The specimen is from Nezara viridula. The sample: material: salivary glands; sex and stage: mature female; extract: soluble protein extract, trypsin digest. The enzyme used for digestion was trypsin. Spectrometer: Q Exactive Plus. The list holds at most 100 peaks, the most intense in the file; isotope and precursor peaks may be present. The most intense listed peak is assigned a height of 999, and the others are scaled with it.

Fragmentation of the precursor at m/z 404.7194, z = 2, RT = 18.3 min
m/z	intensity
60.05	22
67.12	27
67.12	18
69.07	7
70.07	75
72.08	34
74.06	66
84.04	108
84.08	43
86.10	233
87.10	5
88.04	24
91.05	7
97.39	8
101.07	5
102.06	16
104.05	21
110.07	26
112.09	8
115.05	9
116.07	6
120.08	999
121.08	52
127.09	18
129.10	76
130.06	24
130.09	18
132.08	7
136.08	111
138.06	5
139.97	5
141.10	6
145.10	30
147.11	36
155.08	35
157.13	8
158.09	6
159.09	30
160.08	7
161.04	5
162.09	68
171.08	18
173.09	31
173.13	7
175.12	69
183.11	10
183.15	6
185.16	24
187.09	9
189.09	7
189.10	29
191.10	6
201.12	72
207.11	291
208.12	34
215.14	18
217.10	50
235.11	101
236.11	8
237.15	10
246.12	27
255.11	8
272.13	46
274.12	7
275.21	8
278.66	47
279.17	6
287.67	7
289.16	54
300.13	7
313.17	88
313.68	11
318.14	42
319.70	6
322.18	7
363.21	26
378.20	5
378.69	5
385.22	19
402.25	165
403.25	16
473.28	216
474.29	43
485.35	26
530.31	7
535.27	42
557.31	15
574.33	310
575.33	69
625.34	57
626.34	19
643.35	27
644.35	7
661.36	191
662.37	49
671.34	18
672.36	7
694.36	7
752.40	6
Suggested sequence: FSTALNR
Reliability: high, 99%
Modifications: none; Chemical formula: C35H57N11O11; Theoretical neutral mass: 807.4239 Da; Backbone bonds with an ion: 6 of 6; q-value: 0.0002; Taxon: Nezara viridula; Precursor neutral mass: 807.424 Da; Residues whose order the peaks leave open: none
Fragment ions: 175.12 (y1) | 289.16 (y2) | 402.25 (y3) | 473.28 (y4) | 237.15 (y4++) | 574.33 (y5) | 287.67 (y5++) | 661.36 (y6) | 235.11 (b2) | 158.09 (y1-NH3) | 272.13 (y2-NH3) | 385.22 (y3-NH3) | 278.66 (y5-H2O++) | 643.35 (y6-H2O) | 322.18 (y6-H2O++) | 217.10 (b2-H2O) | 318.14 (b3-H2O) | 207.11 (a2) | 145.10 (internal-TA-CO) | 155.08 (internal-TA-H2O) | 171.08 (internal-ST-H2O) | 173.09 (internal-TA) | 189.09 (internal-ST) | 60.05 (imm S) | 74.06 (imm T) | 86.10 (imm L/I) | 112.09 (imm R-NH3) | 120.08 (imm F) | 87.10 (imm L/I 13C) | 121.08 (imm F 13C) | 208.12 (a2 13C) | 236.11 (b2 13C) | 279.17 (y5-H2O++ 13C) | 403.25 (y3 13C) | 474.29 (y4 13C) | 575.33 (y5 13C) | 644.35 (y6-H2O 13C) | 662.37 (y6 13C)